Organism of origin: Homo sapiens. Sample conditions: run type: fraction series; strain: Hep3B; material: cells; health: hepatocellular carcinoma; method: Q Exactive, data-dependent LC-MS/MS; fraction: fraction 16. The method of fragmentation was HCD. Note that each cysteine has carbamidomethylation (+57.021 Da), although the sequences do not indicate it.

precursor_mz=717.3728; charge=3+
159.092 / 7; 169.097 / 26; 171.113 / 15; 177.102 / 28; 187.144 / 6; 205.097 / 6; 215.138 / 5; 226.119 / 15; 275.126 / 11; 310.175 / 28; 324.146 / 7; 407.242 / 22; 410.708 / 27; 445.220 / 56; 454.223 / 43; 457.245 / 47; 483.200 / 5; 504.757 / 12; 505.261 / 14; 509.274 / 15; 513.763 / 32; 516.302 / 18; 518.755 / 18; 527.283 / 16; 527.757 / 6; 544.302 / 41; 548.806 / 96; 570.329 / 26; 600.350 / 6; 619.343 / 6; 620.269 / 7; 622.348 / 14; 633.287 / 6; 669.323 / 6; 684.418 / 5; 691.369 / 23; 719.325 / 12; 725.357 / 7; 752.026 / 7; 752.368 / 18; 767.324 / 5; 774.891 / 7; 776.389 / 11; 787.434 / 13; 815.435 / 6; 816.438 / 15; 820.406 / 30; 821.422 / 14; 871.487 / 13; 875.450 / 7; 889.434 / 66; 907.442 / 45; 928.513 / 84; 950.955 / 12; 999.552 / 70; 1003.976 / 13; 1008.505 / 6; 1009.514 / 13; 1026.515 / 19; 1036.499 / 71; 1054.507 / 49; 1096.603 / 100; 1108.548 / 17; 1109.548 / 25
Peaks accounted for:
y10	1096.603
y10²⁺	548.806
y8	928.513
b9-H2O	1036.499
y9	999.552
b8-H2O	889.434
b8-H2O²⁺	445.220
b9	1054.507
y3	457.245
b8	907.442
b8²⁺	454.223
b5	544.302
b7	820.406
y2	310.175
b7²⁺	410.708
int. PA	169.097
y4	570.329
b6	691.369
b4	407.242
a9	1026.515
b9-H2O²⁺	518.755
a5	516.302
int. PAGSTL	527.283
int. PAG	226.119
b2	171.113
y11²⁺	622.348
y7	871.487
int. HH	275.126
b14-H2O²⁺	725.357
b9²⁺	527.757
int. TL-CO	187.144
int. TL	215.138
Likeliest peptide: AVVHHFESFPAGSTLIFYK 99%
Modified residues: none; Elemental formula: C104H148N24O26; Share of listed intensity explained: 75%; Cleavages seen: 13 of 18; Protein: Torsin-1A-interacting protein 2 (TOR1AIP2, Q8NFQ8); Location: 362-380